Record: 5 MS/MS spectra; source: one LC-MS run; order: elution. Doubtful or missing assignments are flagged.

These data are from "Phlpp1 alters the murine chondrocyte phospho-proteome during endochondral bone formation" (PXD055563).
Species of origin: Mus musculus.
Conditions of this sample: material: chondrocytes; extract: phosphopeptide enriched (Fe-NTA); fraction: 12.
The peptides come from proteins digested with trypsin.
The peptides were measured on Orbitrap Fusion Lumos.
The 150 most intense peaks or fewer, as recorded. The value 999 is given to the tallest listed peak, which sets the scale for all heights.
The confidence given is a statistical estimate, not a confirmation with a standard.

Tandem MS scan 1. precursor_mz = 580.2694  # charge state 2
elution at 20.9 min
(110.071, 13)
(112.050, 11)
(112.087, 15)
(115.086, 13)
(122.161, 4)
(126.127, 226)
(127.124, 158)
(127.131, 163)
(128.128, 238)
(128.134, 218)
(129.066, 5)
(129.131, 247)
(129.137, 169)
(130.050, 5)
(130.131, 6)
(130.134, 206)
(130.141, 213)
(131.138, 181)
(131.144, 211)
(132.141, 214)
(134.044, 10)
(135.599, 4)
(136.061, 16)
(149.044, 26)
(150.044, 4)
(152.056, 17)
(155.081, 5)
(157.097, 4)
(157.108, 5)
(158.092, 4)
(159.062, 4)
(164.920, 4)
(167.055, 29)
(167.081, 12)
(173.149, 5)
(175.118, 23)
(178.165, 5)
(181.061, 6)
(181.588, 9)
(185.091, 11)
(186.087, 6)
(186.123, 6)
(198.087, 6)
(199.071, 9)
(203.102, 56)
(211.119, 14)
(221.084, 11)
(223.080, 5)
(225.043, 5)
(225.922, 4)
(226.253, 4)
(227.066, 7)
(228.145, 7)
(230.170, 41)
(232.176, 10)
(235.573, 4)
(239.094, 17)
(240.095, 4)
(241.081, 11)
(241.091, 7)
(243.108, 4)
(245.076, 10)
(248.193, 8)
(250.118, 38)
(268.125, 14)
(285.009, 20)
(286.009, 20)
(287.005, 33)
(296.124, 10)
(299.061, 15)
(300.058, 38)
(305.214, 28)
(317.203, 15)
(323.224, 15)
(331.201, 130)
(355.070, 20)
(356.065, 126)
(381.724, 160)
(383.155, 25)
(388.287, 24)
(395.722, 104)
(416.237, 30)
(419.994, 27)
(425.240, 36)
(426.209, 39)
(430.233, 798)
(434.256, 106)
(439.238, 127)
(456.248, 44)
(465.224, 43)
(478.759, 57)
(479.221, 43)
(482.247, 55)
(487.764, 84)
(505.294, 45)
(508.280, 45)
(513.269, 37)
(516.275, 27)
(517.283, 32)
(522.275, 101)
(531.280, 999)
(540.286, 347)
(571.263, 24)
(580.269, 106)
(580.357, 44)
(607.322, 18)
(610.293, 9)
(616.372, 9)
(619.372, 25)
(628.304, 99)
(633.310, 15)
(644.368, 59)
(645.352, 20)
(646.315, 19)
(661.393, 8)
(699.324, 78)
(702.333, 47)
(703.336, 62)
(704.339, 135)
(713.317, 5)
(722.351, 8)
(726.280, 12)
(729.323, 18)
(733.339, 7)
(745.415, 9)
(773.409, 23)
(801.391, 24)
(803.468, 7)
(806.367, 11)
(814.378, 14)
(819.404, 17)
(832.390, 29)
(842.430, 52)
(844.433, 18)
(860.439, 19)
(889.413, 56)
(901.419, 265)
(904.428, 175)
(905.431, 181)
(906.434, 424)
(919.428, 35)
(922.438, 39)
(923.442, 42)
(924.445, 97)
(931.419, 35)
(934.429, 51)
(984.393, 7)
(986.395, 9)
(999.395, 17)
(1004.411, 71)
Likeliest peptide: [TMTpro]-EARES[Phospho]PS
Assignment confidence: 0.98
PTMs: a TMTpro tag on the N-terminus and phosphorylation on S5 | Chemical formula: C38[13C]7H76N11[15N]2O20P | Matched intensity: 53% | Backbone bonds with an ion: 5 of 6 | Source protein: Leucine-rich PPR motif-containing protein, mitochondrial (Lrpprc, Q6PB66)
Interpreted peaks: 112.087: imm. R-NH3, 126.127: reporter ion, 127.124: reporter ion, 127.131: reporter ion, 128.128: reporter ion, 128.134: reporter ion, 129.131: reporter ion, 129.137: reporter ion, 130.131: reporter ion, 130.134: reporter ion, 130.141: reporter ion, 131.138: reporter ion, 131.144: reporter ion, 132.141: reporter ion, 185.091: y(2)-H2O, 203.102: y(2), 305.214: whole tag, 395.722: b(4) 2+, 430.233: b(5)-H3PO4 2+, 434.256: b(1), 478.759: b(6)-H3PO4 2+, 479.221: b(5) 2+, 505.294: b(2), 531.280: p-H3PO4 2+, 571.263: p-H2O 2+, 580.269: p 2+, 628.304: y(6)-H3PO4, 644.368: b(3)-NH3, 661.393: b(3), 726.280: y(6), 773.409: b(4)-NH3

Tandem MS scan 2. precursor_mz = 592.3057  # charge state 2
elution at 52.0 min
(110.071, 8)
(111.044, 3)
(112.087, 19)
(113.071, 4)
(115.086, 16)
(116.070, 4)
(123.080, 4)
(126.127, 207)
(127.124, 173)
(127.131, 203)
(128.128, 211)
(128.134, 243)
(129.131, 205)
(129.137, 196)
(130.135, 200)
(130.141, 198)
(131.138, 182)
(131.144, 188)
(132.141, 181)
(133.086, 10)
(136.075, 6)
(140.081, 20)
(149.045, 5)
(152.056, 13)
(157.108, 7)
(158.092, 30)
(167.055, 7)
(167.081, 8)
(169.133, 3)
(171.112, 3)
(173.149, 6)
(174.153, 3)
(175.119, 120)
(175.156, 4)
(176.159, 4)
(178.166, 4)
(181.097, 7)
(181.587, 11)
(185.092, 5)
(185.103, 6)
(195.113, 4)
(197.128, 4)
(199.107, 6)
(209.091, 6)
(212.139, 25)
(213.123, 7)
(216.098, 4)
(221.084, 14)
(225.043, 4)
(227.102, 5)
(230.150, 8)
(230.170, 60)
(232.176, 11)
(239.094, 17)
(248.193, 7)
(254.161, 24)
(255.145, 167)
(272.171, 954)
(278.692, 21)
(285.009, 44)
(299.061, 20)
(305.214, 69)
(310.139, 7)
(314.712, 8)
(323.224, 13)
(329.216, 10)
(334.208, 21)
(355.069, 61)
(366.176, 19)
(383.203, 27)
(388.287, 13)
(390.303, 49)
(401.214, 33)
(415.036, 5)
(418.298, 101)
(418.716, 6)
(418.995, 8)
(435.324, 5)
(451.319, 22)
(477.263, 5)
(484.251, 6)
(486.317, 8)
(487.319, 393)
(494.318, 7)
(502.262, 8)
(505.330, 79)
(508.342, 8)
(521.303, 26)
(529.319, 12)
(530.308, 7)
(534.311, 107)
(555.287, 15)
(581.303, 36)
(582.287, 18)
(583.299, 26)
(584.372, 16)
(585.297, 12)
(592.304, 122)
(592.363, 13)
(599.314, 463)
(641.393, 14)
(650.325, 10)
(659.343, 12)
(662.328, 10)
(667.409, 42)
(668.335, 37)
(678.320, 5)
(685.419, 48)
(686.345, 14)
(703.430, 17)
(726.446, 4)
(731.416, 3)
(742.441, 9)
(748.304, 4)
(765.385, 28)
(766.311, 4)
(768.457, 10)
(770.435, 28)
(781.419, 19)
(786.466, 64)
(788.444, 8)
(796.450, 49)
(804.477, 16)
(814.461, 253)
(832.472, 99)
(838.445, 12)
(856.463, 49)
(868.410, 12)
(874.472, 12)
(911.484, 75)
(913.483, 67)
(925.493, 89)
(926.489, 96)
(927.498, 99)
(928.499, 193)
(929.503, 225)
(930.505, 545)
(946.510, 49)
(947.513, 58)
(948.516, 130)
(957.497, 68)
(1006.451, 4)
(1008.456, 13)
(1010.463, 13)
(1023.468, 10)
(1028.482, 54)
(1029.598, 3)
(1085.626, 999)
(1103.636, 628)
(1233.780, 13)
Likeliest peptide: [TMTpro]-LS[Phospho]PTEPR
Assignment confidence: 0.99
PTMs: a TMTpro tag on the N-terminus and phosphorylation on S2 | Chemical formula: C42[13C]7H84N11[15N]2O18P | Matched intensity: 53% | Backbone bonds with an ion: 6 of 6
Interpreted peaks: 112.087: imm. R-NH3, 126.127: reporter ion, 127.124: reporter ion, 127.131: reporter ion, 128.128: reporter ion, 128.134: reporter ion, 129.131: reporter ion, 129.137: reporter ion, 130.135: reporter ion, 130.141: reporter ion, 131.138: reporter ion, 131.144: reporter ion, 132.141: reporter ion, 157.108: y(1)-H2O, 158.092: y(1)-NH3, 175.119: y(1), 254.161: y(2)-H2O, 255.145: y(2)-NH3, 272.171: y(2), 305.214: whole tag, 383.203: y(3)-H2O, 390.303: a(1), 401.214: y(3), 418.298: b(1), 484.251: y(4)-H2O, 487.319: b(2)-H3PO4, 502.262: y(4), 581.303: y(5)-H2O, 582.287: y(5)-NH3, 583.299: p-H2O 2+, 584.372: b(3)-H3PO4, 585.297: b(2), 592.304: p 2+, 599.314: y(5), 668.335: y(6)-H3PO4, 685.419: b(4)-H3PO4, 748.304: y(6)-H2O, 765.385: b(4)-H2O, 766.311: y(6), 814.461: b(5)-H3PO4

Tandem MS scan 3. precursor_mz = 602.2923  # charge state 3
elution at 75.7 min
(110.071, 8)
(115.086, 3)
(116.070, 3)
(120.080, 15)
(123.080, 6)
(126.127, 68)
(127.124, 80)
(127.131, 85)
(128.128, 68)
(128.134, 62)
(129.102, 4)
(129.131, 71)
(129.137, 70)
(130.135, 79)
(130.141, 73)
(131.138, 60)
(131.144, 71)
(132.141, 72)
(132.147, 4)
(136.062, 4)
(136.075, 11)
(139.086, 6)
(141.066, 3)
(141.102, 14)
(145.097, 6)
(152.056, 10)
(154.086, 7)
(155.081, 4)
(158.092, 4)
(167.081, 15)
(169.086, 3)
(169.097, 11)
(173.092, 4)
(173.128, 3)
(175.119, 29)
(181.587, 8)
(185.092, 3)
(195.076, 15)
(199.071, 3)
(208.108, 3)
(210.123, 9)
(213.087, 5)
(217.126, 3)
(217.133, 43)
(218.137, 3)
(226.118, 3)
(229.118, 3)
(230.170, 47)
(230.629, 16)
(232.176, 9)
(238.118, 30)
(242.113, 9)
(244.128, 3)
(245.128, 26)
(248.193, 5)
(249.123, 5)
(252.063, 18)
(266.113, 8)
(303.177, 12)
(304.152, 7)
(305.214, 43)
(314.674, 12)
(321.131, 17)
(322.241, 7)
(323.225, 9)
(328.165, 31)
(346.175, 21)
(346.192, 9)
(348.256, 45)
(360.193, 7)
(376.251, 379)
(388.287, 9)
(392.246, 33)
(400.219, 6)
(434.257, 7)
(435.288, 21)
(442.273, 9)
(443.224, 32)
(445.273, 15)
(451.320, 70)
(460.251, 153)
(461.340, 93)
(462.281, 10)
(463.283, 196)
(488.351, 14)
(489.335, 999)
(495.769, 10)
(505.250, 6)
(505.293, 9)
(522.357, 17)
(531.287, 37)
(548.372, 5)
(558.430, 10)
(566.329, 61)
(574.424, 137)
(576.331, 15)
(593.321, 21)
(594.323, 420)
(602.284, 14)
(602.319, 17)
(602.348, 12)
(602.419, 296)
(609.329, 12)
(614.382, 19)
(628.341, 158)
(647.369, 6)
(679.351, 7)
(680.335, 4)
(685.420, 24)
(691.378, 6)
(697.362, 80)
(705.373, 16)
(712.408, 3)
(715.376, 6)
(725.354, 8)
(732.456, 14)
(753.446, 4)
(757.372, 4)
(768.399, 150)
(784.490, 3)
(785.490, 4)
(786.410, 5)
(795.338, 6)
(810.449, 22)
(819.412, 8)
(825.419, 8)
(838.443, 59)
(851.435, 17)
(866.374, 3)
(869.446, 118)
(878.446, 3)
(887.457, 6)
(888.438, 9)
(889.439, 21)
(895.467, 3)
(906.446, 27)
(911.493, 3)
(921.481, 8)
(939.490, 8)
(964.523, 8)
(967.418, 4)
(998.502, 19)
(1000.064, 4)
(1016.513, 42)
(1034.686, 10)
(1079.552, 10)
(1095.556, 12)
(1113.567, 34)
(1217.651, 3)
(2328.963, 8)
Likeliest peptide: [TMTpro]-SAMPFTAS[Phospho]PAPSTR
Assignment confidence: 0.99
PTMs: a TMTpro tag on the N-terminus and phosphorylation on S8 | Chemical formula: C69[13C]7H123N18[15N]2O26PS | Matched intensity: 50% | Backbone bonds with an ion: 11 of 13 | Source protein: PDZ and LIM domain protein 1 (Pdlim1, O70400)
Interpreted peaks: 120.080: imm. F, 126.127: reporter ion, 127.124: reporter ion, 127.131: reporter ion, 128.128: reporter ion, 128.134: reporter ion, 129.131: reporter ion, 129.137: reporter ion, 130.135: reporter ion, 130.141: reporter ion, 131.138: reporter ion, 131.144: reporter ion, 132.141: reporter ion, 132.147: reporter ion, 141.102: PA-CO internal, 145.097: TA-CO internal, 155.081: TA-H2O internal, 158.092: y(1)-NH3, 167.081: PS-H2O internal, 169.097: PA internal, 173.092: TA internal, 175.119: y(1), 185.092: PS internal, 217.133: PF-CO internal, 218.137: PF-CO internal iso1, 230.629: y(4) 2+, 245.128: PF internal, 249.123: FT internal, 305.214: whole tag, 314.674: y(6) 2+, 346.175: y(3)-NH3, 392.246: b(1), 435.288: a(2), 443.224: y(4)-NH3, 445.273: b(2)-H2O, 460.251: y(4), 463.283: b(2), 531.287: y(5), 566.329: a(3), 594.323: b(3), 628.341: y(6), 691.378: b(4), 697.362: y(7)-H3PO4, 768.399: y(8)-H3PO4, 795.338: y(7), 810.449: a(5), 838.443: b(5), 866.374: y(8), 869.446: y(9)-H3PO4, 911.493: a(6), 921.481: b(6)-H2O, 939.490: b(6), 967.418: y(9), 1016.513: y(10)-H3PO4, 1079.552: b(8)-H3PO4, 1113.567: y(11)-H3PO4
Further peaks fit a co-eluting peptide: [TMTpro]-EAAENSLVAYK[TMTpro] [z=3] - 451.320: y(1), 505.293: b(2), 576.331: b(3), 614.382: y(2), 685.420: y(3), 705.373: b(4), 784.490: y(4), 819.412: b(5), 906.446: b(6)

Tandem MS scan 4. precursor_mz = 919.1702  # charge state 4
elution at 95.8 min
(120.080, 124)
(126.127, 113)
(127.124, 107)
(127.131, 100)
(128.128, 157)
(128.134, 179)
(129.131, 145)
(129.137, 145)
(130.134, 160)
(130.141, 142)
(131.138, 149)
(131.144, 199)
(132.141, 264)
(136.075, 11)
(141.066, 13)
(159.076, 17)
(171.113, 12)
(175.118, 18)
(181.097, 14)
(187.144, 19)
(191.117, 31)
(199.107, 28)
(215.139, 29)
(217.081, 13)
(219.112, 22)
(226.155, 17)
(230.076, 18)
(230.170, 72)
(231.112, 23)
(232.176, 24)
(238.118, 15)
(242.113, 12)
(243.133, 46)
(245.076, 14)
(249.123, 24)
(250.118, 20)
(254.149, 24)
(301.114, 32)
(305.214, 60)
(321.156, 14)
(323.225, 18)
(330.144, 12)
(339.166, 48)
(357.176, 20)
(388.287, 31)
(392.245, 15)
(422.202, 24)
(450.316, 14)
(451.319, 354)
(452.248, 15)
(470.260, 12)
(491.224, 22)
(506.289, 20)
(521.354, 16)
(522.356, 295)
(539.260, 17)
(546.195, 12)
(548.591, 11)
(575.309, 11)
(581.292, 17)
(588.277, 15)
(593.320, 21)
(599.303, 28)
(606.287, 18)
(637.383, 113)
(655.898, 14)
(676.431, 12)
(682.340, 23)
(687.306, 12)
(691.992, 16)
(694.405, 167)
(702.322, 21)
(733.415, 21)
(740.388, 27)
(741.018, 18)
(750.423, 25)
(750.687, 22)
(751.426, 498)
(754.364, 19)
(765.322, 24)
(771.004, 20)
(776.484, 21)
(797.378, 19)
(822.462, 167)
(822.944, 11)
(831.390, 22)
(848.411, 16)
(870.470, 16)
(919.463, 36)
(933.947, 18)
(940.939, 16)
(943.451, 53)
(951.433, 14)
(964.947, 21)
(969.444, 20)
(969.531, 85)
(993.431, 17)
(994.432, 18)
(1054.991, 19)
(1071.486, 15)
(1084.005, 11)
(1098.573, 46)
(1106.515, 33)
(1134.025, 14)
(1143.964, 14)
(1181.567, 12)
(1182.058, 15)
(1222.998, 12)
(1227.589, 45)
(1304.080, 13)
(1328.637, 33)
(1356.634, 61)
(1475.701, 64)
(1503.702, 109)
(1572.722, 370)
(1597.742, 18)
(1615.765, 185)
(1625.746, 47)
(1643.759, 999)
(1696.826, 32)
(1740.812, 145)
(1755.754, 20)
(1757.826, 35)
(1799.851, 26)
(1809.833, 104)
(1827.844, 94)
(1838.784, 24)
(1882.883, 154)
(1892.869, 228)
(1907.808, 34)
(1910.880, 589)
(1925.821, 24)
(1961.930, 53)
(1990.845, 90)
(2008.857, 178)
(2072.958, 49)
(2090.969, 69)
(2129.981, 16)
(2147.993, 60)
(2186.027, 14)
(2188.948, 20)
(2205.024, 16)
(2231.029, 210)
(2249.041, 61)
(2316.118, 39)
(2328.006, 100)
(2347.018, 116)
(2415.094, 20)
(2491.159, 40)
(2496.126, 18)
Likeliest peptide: [TMTpro]-SNSFSDEREFS[Phospho]APST[Phospho]PTGTLEFAGGDAK[TMTpro]
Assignment confidence: 0.50
Other possibilities: [TMTpro]-SNSFSDEREFS[Phospho]APSTPTGT[Phospho]LEFAGGDAK[TMTpro] [0.20]; [TMTpro]-SNSFSDEREFS[Phospho]APSTPT[Phospho]GTLEFAGGDAK[TMTpro] [0.15]; [TMTpro]-SNSFSDEREFSAPS[Phospho]T[Phospho]PTGTLEFAGGDAK[TMTpro] [0.05]
Source protein: AHNAK nucleoprotein (Ahnak, E9Q616)
Interpreted peaks (top candidate): 120.080: imm. F, 126.127: reporter ion, 127.124: reporter ion, 127.131: reporter ion, 128.128: reporter ion, 128.134: reporter ion, 129.131: reporter ion, 129.137: reporter ion, 130.134: reporter ion, 130.141: reporter ion, 131.138: reporter ion, 131.144: reporter ion, 132.141: reporter ion, 141.066: TG-H2O internal, 159.076: TG internal, 171.113: PT-CO internal, 181.097: PT-H2O internal, 187.144: TL-CO internal, 191.117: FA-CO internal, 199.107: PT internal, 215.139: TL internal, 217.081: DE-CO internal, 219.112: FA internal, 230.076: GGD internal, 243.133: LE internal, 245.076: DE internal, 301.114: AGGD internal, 305.214: whole tag, 357.176: PTGT internal, 392.245: b(1), 451.319: y(1), 470.260: PTGTL internal, 506.289: b(2), 522.356: y(2), 575.309: b(3)-H2O, 593.320: b(3), 599.303: PTGTLE internal, 637.383: y(3), 694.405: y(4), 733.415: y(5)-H2O, 740.388: b(4), 751.426: y(5), 822.462: y(6), 969.531: y(7), 1071.486: b(7), 1098.573: y(8), 1143.964: b(17)-H2O 2+, 1222.998: b(19)-H2O 2+, 1227.589: b(8), 1304.080: b(21)-H3PO4 2+, 1328.637: a(9), 1356.634: b(9), 1475.701: a(10), 1503.702: b(10), 1572.722: b(11)-H3PO4, 1643.759: b(12)-H3PO4, 1740.812: b(13)-H3PO4, 1827.844: b(14)-H3PO4, 1838.784: b(13), 1907.808: b(14)-H2O, 1925.821: b(14), 2008.857: b(15)-H3PO4

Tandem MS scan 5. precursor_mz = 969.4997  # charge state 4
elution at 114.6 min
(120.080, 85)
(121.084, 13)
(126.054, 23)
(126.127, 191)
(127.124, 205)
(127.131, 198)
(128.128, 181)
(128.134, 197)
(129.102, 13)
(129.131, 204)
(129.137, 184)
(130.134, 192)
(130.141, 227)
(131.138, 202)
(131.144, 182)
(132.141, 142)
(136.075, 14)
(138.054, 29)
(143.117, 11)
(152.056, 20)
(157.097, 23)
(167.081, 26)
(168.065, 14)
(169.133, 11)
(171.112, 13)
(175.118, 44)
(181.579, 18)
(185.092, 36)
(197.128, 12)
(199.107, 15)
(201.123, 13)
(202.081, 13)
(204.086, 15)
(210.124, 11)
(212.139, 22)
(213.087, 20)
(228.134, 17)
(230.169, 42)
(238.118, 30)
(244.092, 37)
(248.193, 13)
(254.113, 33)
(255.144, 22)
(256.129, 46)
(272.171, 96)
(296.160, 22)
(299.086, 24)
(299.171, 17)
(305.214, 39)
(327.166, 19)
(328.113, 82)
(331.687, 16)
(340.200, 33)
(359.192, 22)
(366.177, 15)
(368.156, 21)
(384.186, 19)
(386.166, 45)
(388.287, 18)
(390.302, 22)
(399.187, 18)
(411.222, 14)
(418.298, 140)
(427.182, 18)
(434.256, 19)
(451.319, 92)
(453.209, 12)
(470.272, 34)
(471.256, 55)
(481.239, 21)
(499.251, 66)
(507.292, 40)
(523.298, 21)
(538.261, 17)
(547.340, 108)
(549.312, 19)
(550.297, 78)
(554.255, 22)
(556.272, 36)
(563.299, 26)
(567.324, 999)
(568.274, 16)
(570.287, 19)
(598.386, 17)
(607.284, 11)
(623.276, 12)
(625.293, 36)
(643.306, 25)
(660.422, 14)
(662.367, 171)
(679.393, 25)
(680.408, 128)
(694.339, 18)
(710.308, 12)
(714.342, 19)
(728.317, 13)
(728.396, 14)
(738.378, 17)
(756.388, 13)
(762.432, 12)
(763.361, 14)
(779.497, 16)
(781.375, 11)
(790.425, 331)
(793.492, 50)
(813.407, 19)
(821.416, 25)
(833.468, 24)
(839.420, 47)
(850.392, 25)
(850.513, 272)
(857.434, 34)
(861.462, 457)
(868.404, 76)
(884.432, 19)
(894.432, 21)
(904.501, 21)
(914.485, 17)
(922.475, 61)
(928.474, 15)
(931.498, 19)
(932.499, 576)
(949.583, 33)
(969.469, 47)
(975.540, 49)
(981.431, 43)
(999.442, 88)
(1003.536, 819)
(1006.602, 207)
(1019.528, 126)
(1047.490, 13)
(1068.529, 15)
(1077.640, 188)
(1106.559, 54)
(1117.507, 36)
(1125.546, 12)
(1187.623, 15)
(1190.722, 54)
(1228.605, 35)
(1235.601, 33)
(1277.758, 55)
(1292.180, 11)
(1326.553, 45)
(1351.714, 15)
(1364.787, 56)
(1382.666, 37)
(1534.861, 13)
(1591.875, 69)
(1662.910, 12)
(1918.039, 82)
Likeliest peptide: [TMTpro]-LEDQAAAPSSGGLGSLTPSAAGS[Phospho]TSSLAGVGLLPPTPR
Assignment confidence: 0.45
Other possibilities: [TMTpro]-LEDQAAAPSSGGLGSLTPSAAGST[Phospho]SSLAGVGLLPPTPR [0.20]; [TMTpro]-LEDQAAAPSSGGLGSLTPS[Phospho]AAGSTSSLAGVGLLPPTPR [0.10]; [TMTpro]-LEDQAAAPSSGGLGSLT[Phospho]PSAAGSTSSLAGVGLLPPTPR [0.10]
Source protein: KN motif and ankyrin repeat domain-containing protein 2 (Kank2, Q8BX02)
Interpreted peaks (top candidate): 126.127: reporter ion, 127.124: reporter ion, 127.131: reporter ion, 128.128: reporter ion, 128.134: reporter ion, 129.102: GV-CO internal, 129.131: reporter ion, 129.137: reporter ion, 130.134: reporter ion, 130.141: reporter ion, 131.138: reporter ion, 131.144: reporter ion, 132.141: reporter ion, 143.117: GL-CO internal, 157.097: GV internal, 167.081: PS-H2O internal, 171.112: GL internal, 175.118: y(1), 185.092: PS internal, 199.107: TP internal, 201.123: SL internal, 202.081: SGG internal, 228.134: GGL internal, 238.118: APS-H2O internal, 244.092: DQ internal, 255.144: y(2)-NH3, 256.129: APS internal, 272.171: y(2), 296.160: PPT internal, 305.214: whole tag, 327.166: AAPS internal, 359.192: GSLT internal, 384.186: PSAAG internal, 386.166: DQAA internal, 390.302: a(1), 418.298: b(1), 470.272: y(4), 499.251: PSSGGL internal, 547.340: b(2), 549.312: y(5)-H2O, 550.297: y(5)-NH3, 567.324: y(5), 662.367: b(3), 680.408: y(6), 762.432: a(4), 790.425: b(4), 793.492: y(7), 833.468: a(5), 850.513: y(8), 861.462: b(5), 904.501: a(6), 914.485: b(6)-H2O, 932.499: b(6), 949.583: y(9), 975.540: a(7), 1003.536: b(7), 1006.602: y(10), 1077.640: y(11), 1187.623: b(9), 1190.722: y(12), 1277.758: y(13), 1364.787: y(14), 1534.861: y(16)-H3PO4, 1591.875: y(17)-H3PO4, 1662.910: y(18)-H3PO4, 1918.039: y(21)-H3PO4